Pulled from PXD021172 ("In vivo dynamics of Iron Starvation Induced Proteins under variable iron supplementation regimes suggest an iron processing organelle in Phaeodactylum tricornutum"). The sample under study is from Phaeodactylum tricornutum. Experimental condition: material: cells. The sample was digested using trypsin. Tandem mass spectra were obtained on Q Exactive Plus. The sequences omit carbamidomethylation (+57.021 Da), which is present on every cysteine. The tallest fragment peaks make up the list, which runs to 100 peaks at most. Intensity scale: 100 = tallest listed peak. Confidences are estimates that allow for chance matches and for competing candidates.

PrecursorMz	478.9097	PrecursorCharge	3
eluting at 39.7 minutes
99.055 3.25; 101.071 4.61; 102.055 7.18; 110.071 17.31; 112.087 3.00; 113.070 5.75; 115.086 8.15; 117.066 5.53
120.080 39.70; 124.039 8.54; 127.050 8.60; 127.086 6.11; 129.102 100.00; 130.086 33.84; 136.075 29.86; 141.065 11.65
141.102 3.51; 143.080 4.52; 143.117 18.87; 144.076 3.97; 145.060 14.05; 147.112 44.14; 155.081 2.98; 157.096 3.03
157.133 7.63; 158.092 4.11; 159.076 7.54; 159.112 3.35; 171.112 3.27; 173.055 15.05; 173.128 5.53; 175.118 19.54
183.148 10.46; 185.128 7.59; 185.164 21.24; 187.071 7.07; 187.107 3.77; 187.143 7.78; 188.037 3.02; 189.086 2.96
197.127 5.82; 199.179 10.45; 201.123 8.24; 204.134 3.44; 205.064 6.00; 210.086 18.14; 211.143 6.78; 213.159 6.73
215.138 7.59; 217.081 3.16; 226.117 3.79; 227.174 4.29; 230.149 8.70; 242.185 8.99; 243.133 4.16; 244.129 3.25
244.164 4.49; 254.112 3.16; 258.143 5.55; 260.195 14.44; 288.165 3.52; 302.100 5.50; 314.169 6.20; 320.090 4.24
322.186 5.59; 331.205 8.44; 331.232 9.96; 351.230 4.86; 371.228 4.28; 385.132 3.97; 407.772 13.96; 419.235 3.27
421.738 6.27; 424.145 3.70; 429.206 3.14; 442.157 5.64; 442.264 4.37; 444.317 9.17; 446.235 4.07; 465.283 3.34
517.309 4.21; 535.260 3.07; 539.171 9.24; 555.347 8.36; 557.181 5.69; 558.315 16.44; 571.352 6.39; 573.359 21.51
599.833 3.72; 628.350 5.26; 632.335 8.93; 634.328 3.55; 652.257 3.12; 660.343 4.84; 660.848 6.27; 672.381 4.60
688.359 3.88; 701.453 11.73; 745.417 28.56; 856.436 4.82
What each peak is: y1-H2O at 129.102 | y1 at 147.112 | y1-NH3 at 130.086 | y5 at 573.359 | y10++ at 558.315 | b2 at 173.055 | y2 at 260.195 | a2 at 145.060 | y7++ at 407.772 | y6 at 701.453 | y3 at 331.232 | y4 at 444.317 | y2-H2O at 242.185 | y5-H2O at 555.347 | Imm-E at 102.055 | y12++ isotope at 660.848 | int(EIA) at 314.169 | b6-CH4SO at 557.181 | b5-CH4SO at 442.157 | y12-CH4SO++ at 628.350 | y6++ at 351.230 | y12++ at 660.343 | int(KEIA) at 442.264 | int(LKE) at 371.228 | b3 at 320.090 | y8++ at 465.283
Call: N(deam)GM(ox)GEDLKEIALK - 99%
Mods: deamidation on N1 and oxidation on M3 | Chemical formula: C60H103N15O23S | Theoretical neutral mass: 1433.7072 Da | Bond coverage: 11 of 12 | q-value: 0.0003 | Species: Phaeodactylum tricornutum | Residues whose order the peaks leave open: G4-E5